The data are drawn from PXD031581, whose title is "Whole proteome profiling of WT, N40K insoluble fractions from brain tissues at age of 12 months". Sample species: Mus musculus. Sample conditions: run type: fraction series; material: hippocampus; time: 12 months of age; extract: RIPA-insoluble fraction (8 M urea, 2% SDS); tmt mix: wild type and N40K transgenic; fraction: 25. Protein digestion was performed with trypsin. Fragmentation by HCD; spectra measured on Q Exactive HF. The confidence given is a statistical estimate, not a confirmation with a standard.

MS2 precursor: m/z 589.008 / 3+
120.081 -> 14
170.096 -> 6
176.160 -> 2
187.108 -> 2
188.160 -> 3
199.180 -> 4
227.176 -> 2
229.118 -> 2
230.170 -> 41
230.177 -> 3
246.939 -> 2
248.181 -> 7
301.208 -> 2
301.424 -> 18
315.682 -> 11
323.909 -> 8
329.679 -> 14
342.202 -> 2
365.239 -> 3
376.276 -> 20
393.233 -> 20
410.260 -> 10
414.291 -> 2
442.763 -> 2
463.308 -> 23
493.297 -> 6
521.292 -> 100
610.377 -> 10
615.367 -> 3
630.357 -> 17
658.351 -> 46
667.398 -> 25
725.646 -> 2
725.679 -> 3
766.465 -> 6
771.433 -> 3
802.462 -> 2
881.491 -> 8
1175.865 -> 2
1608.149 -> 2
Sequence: (tmt)-YQHLIDVGFSK(tmt)
How sure: near certain
Other contenders: n/a
PTMs: a TMT 6/10/11-plex tag on the N-terminus and a TMT 6/10/11-plex tag on K11
Chemical formula: C77[13C]8H131N17[15N]2O21
Intensity explained: 80%
Cleavages seen: 10 of 10
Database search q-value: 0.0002
Taxon: Mus musculus
Fragment annotation:
mz,ion
120.081,immonium F
199.180,internal LI-CO
227.176,internal LI
229.118,internal ID
230.170,whole tag
329.679,b3^2
342.202,internal LID
365.239,a1
376.276,y1
393.233,b1
442.763,b5^2
463.308,y2
493.297,a2
521.292,b2
610.377,y3
630.357,a3
658.351,b3
667.398,y4
766.465,y5
771.433,b4
881.491,y6